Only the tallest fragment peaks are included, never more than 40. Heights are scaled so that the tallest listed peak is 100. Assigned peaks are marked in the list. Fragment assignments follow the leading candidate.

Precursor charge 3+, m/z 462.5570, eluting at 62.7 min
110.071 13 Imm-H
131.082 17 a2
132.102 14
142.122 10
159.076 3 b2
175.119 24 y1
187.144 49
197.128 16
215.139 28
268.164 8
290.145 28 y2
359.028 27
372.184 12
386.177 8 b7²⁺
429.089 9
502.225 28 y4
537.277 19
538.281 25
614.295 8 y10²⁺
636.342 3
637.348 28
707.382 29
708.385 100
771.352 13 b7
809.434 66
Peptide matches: {"SAFGRDHLPDDR": 0.90}
Theoretical neutral mass: 1384.6484 Da | Explained intensity: 24% | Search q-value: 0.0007 | Organism: Pseudomonas putida | Measured neutral mass: 1384.649 Da | Residues whose order the peaks leave open: S1-A2, F3-H7, P9-D10

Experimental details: Sample origin: Pseudomonas putida KT2440. Recorded for this sample: strain: PaW85 (KT2440 isogenic); material: whole cells; genotype: truA deletion; medium: M9 glucose + casamino acids; time: mid-log phase. Proteolytic enzyme: trypsin. Mass spectrometer: LTQ Orbitrap XL.